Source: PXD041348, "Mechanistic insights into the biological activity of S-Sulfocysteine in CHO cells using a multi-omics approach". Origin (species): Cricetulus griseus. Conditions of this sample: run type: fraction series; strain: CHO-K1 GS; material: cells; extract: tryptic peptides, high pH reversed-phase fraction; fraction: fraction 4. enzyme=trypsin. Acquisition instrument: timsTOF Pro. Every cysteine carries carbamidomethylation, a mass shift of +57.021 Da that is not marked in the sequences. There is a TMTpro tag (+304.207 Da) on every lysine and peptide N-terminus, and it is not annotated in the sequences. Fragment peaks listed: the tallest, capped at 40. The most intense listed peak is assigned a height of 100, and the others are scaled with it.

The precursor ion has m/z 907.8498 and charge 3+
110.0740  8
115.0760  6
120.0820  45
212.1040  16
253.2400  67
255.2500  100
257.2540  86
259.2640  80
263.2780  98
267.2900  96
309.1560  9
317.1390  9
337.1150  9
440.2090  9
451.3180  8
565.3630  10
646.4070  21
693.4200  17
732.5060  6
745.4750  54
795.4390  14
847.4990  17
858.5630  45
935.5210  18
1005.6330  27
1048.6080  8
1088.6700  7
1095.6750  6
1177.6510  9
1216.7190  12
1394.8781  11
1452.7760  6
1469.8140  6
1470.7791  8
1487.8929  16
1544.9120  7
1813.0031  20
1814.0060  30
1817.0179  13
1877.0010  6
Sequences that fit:
#1 IVEVLFTQPNVELNQQNK 0.99
Mods: only the fixed ones
Formula: C110[13C]14H203N27[15N]4O36
Calculated monoisotopic mass: 2720.5358 Da
Precursor mass error: -3.0 ppm
Cleavages seen: 10 of 17
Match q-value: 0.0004
Source protein: Osteoclast-stimulating factor 1 (Ostf1, G3ICW1)
Residues: 121-138
Observed mass: 2720.528 Da
Cleavage: one end was not made by the enzyme
Peak labels:
  120.0820 Imm-F
  451.3180 y1
  565.3630 y2
  646.4070 b3
  693.4200 y3
  745.4750 b4
  858.5630 b5
  935.5210 y5
  1005.6330 b6
  1048.6080 y6
  1088.6700 b7-H2O
  1177.6510 y7
  1216.7190 b8-H2O
  1469.8140 y10-H2O
  1470.7791 y10-NH3
  1544.9120 b11